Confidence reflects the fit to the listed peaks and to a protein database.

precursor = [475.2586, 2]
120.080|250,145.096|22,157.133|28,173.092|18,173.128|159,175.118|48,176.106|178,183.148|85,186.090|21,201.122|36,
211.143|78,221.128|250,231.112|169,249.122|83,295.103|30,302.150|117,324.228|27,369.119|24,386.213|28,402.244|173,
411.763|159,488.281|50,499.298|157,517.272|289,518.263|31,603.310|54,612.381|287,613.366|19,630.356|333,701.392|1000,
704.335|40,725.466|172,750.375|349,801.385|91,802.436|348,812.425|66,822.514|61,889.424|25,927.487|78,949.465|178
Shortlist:
#1 FTALDINR [0.99]
Modifications: none
Share of listed intensity explained: 55%
Bond coverage: 6 of 7
Protein: LP18708p (nocte, Q9W2U7)
Protein's organism: Drosophila melanogaster
Order taken from the database: I6-N7
Fragment annotation:
120.080|250 (immonium F),145.096|22 (internal-TA-CO),157.133|28 (?),173.092|18 (internal-TA),173.128|159 (?),175.118|48 (y1),176.106|178 (?),183.148|85 (?),186.090|21 (?),201.122|36 (?),
211.143|78 (?),221.128|250 (a2),231.112|169 (b2-H2O),249.122|83 (b2),295.103|30 (?),302.150|117 (b3-H2O),324.228|27 (?),369.119|24 (?),386.213|28 (?),402.244|173 (y3),
411.763|159 (?),488.281|50 (?),499.298|157 (?),517.272|289 (y4),518.263|31 (?),603.310|54 (?),612.381|287 (?),613.366|19 (?),630.356|333 (y5),701.392|1000 (y6),
704.335|40 (?),725.466|172 (?),750.375|349 (?),801.385|91 (?),802.436|348 (y7),812.425|66 (?),822.514|61 (?),889.424|25 (?),927.487|78 (?),949.465|178 (?)

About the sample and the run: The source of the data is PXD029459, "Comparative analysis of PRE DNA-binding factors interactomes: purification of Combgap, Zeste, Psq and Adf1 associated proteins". The sample is from Drosophila melanogaster. Affinity purification coupled to mass spectrometry was used to identify proteins associated with four Polycomb Response Element DNA-binding factors (Combgap, Psq, Zeste and Adf1) in Drosophila. Nuclear extracts from S2 cells were immunoprecipitated with polyclonal antibodies against each factor or with non-immune rabbit IgG as a control, each in triplicate. Sample details: strain: S2 cells; material: nuclear extract; extract: immunoprecipitation eluate. Enzymatic digestion was performed using trypsin. Note that the instrument was Orbitrap Fusion Lumos.